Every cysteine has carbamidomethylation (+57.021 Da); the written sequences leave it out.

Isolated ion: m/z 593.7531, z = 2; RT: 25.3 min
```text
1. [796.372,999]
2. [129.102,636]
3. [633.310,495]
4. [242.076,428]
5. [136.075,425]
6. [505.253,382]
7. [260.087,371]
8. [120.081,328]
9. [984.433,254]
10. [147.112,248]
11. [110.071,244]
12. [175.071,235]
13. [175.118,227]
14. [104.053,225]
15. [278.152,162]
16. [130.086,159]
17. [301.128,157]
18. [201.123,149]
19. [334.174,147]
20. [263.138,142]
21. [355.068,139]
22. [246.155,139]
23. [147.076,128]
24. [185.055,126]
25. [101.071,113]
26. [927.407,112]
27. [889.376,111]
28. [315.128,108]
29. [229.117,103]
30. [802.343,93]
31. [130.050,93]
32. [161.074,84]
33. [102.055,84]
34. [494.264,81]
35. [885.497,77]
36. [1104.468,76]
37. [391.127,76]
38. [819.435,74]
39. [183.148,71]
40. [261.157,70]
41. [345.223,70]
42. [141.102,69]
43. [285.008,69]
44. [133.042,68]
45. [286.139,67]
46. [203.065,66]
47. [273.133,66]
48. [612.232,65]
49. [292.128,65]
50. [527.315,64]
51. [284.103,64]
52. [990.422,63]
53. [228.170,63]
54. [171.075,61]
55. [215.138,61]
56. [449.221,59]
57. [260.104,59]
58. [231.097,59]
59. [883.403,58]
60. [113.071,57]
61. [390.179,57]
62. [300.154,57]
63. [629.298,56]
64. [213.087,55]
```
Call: DSGMYQCVAR 99%
Calculated mass: 1185.4907 Da; Error: +0.8 ppm; Matched intensity: 51%; Cleavages seen: 8 of 9; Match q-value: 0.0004; Protein: Tyrosine-protein kinase receptor (LOC116295015, A0A6P8HTK6); Neutral mass: 1185.492 Da
Labelled peaks:
| m/z | ion |
|---|---|
| 101.071 | imm(Q) |
| 104.053 | imm(M) |
| 133.042 | imm(C(cam)) |
| 136.075 | imm(Y) |
| 175.071 | a2 |
| 175.118 | y1 |
| 185.055 | b2-H2O |
| 203.065 | b2 |
| 242.076 | b3-H2O |
| 246.155 | y2 |
| 260.087 | b3 |
| 260.104 | internal CV |
| 292.128 | internal YQ |
| 345.223 | y3 |
| 390.179 | y6-NH3^2 |
| 391.127 | b4 |
| 505.253 | y4 |
| 633.310 | y5 |
| 796.372 | y6 |
| 927.407 | y7 |
| 984.433 | y8 |

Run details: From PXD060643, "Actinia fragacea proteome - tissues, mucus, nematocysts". Sample: Actinia fragacea. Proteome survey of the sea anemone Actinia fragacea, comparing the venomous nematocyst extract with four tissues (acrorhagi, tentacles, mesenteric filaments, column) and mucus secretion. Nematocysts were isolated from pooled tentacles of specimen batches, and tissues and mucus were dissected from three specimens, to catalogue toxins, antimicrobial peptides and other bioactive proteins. Experimental condition: extract: SDT buffer protein extract, trypsin digest. Enzymatic digestion was performed using trypsin. Instrument used: Q Exactive HF.